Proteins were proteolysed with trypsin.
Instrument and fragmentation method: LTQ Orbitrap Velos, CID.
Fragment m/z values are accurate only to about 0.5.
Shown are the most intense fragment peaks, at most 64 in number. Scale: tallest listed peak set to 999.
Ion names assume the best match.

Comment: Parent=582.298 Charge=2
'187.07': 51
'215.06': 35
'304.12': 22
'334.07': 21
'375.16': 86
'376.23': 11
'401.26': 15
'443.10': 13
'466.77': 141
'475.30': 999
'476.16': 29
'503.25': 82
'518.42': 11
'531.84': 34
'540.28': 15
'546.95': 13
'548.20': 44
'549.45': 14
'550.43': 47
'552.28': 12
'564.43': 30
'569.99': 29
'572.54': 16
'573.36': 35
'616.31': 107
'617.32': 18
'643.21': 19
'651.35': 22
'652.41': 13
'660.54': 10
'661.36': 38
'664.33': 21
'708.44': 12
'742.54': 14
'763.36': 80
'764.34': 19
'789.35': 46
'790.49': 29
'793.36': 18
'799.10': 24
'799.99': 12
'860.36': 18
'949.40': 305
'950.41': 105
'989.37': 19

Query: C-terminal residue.
R = arginine.

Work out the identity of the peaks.
304.12 [y2 +ER], 375.16 [y3 +A], 503.25 [y4 +Q], 616.31 [y5 +L], 763.36 [y6 +M[Oxidation]], 949.40 [y7 +W], 475.30 [y7(2+)], 531.84 [y8(2+) +I], 215.06 [b2 +TI], 548.20 [b4 +WM[Oxidation]], 661.36 [b5 +L], 789.35 [b6 +Q], 860.36 [b7 +A], 187.07 [a2], 573.36 [parent-H2O(2+)], 376.23 [y3 isotope], 617.32 [y5 isotope], 764.34 [y6 isotope], 790.49 [b6 isotope], 950.41 [y7 isotope]

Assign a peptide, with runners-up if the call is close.
- TIWM[Oxidation]LQAER, firm, 99%